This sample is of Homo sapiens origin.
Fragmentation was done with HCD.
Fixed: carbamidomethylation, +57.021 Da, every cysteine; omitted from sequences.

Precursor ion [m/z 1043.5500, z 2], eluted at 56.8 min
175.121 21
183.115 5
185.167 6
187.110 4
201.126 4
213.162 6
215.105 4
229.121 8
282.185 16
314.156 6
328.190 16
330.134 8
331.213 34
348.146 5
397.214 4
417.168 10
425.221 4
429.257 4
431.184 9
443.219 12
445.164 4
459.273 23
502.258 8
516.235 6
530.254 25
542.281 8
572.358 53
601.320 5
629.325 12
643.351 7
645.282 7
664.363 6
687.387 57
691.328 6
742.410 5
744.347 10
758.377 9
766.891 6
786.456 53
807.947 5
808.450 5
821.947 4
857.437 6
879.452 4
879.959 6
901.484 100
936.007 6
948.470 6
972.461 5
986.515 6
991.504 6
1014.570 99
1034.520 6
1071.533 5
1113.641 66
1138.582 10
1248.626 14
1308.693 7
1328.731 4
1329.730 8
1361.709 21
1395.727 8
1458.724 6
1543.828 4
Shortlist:
- VQAMNRICVLDVDLQGVR | secure
Mass error: +1.5 ppm
Cleavages seen: 9 of 17
Taxon: Homo sapiens
Neutral mass: 2085.085 Da
Residues the ladder does not order: V1-C8, G16-V17
Fragment assignments:
| m/z | ion |
|---|---|
| 175.121 | y1 |
| 331.213 | y3 |
| 459.273 | y4 |
| 572.358 | y5 |
| 687.387 | y6 |
| 786.456 | y7 |
| 901.484 | y8 |
| 1014.570 | y9 |
| 1113.641 | y10 |
| 185.167 | internal VL-CO |
| 187.110 | internal DV-CO |
| 201.126 | internal LD-CO |
| 213.162 | internal VL |
| 215.105 | internal DV |
| 229.121 | internal LD |
| 328.190 | internal VLD |
| 330.134 | internal DVD |
| 443.219 | internal LDVD |